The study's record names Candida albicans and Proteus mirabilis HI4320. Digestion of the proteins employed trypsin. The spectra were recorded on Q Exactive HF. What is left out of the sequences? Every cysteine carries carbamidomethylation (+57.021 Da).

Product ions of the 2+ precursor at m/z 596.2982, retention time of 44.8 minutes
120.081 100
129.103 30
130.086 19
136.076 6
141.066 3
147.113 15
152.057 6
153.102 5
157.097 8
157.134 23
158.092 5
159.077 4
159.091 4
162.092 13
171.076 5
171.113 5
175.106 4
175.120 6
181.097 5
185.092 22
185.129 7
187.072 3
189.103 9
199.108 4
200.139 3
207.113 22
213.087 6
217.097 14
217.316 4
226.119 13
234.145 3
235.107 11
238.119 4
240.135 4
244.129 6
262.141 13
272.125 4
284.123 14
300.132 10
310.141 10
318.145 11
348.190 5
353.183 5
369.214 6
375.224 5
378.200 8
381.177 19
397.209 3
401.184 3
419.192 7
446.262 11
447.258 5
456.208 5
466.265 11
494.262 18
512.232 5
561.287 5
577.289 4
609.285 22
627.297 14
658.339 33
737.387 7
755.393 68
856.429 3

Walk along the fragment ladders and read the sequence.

Since the precursor at m/z 596.2982 has charge 2+, its neutral mass is 1190.582 Da.

The y-ion series, read from the C-terminus, with a start of 19.018 (water plus a proton):
y1 147.113: +128.095 = K
y2 262.141: +115.028 = D
y3 375.224: +113.083 = L/I
y4 446.262: +71.038 = A
y5 561.287: +115.025 = D
y6 658.339: +97.052 = P
y7 755.393: +97.054 = P
Gap between the last y ion and the whole peptide (MH+): 436.20 = an unassigned stretch

Combined: [436.20]PPDALDK. These steps give only the mass of each gap. L = Leu or Ile.

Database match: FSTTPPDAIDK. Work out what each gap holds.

The gap of 436.20 is FSTT, calculated 436.196.
Whole peptide: calculated 1190.582 Da, measured 1190.582.

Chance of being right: 0.99
Peaks accounted for: Imm-F at 120.08; y7+ at 755.39; y6+ at 658.34; y1-H2O+ at 129.10; AI-CO internal at 157.13; a2+ at 207.11; PPDAID internal at 609.29; PD-CO internal at 185.09; PPDA internal at 381.18; y1-NH3+ at 130.09; PPDAI internal at 494.26; y1+ at 147.11; PDA internal at 284.12; b2-H2O+ at 217.10; y2+ at 262.14; y4+ at 446.26; b2+ at 235.11; b3-H2O+ at 318.15; PPD internal at 310.14; y7++ at 378.20; AI internal at 185.13; b4-H2O+ at 419.19; y7-H2O+ at 737.39; y2-H2O+ at 244.13; PD internal at 213.09; PDAID internal at 512.23; y3+ at 375.22; TP-CO internal at 171.11; TP-H2O internal at 181.10; y5+ at 561.29; DA-CO internal at 159.08; TP internal at 199.11; TTPP internal at 397.21; DA internal at 187.07